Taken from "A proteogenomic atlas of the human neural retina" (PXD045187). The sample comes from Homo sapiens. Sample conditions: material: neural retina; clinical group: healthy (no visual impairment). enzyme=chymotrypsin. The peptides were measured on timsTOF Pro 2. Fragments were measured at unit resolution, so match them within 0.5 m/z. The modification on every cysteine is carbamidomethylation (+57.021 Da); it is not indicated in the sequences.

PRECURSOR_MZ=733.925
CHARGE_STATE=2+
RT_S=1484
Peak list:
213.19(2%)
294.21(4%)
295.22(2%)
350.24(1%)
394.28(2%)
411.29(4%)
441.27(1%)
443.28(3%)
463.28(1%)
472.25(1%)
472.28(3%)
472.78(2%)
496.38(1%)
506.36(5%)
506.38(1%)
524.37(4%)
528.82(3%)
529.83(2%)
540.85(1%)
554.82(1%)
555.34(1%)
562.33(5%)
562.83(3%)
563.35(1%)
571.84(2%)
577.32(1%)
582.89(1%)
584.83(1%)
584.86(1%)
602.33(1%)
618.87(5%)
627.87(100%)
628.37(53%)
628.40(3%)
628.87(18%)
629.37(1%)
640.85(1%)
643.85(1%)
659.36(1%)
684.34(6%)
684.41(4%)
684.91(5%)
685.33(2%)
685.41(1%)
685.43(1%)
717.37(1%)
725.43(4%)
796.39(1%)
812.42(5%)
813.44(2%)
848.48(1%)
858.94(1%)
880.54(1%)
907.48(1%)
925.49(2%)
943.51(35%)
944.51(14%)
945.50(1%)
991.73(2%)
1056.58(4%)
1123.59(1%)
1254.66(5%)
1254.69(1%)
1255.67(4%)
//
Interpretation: VLPTIPEEEAKKL
How sure: 90%
Other contenders: nothing close
PTMs: none
Formula: C67H115N15O21
Calculated mass: 1465.8392 Da
Share of listed intensity explained: 54%
Bond coverage: 4 of 12
Source protein: Peroxiredoxin-6 (PRDX6, P30041)
Protein's organism: Homo sapiens
Peptide ends: one end was not made by the enzyme
Peak annotations: 943.51 = y8, 472.28 = y8^2, 1056.58 = y9, 528.82 = y9^2, 1254.66 = y11, 627.87 = y11^2, 684.34 = y12^2, 213.19 = b2, 411.29 = b4, 524.37 = b5, 618.87 = y11-18^2, 506.36 = b5-18, 944.51 = y8 M+1